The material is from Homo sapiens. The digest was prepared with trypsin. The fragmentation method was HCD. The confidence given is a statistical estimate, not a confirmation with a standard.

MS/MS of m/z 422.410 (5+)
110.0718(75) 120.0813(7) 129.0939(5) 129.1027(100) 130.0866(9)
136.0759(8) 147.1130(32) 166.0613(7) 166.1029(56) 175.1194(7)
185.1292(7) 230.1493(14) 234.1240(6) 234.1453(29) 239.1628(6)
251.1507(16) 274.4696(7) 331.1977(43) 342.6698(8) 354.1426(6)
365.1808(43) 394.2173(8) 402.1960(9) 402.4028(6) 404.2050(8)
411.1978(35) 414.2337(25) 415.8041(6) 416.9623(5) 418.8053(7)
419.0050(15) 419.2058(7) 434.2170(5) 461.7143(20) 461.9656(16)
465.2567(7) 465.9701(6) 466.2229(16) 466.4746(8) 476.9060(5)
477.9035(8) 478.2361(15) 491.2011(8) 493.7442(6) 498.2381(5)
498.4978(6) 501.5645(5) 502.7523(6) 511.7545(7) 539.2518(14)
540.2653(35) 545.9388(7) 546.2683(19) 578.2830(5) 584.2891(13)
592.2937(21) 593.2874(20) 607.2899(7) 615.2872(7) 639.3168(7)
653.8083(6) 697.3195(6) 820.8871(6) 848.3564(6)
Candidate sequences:
  TKENGFDREPLHSEHPSK - 99%
Modifications: none | Calculated mass: 2107.0083 Da | From protein: Protein CBFA2T1 (RUNX1T1, Q06455) | Position in protein: 248-265 | Residues the ladder does not order: T1-K2, E3-N4, G5-F6, D7-E9, P10-L11, S13-E14
Peak labels: y1+ = 147.1130, y2+ = 234.1453, y3+ = 331.1977, y3++ = 166.1029, y6++ = 342.6698, y7++ = 411.1978, y7+++ = 274.4696, y12+++ = 477.9035, y14+++ = 545.9388, b2+ = 230.1493, b9++ = 539.2518, b14++ = 820.8871, y1-H2O+ = 129.1027, y1-NH3+ = 130.0866, y7-H2O++ = 402.1960, parent-H2O^5 = 418.8053, parent-NH3^5 = 419.0050, internal LH = 251.1507, internal HSE = 354.1426, internal FDR = 419.2058, internal HSEH = 491.2011, imm H = 110.0718, imm F = 120.0813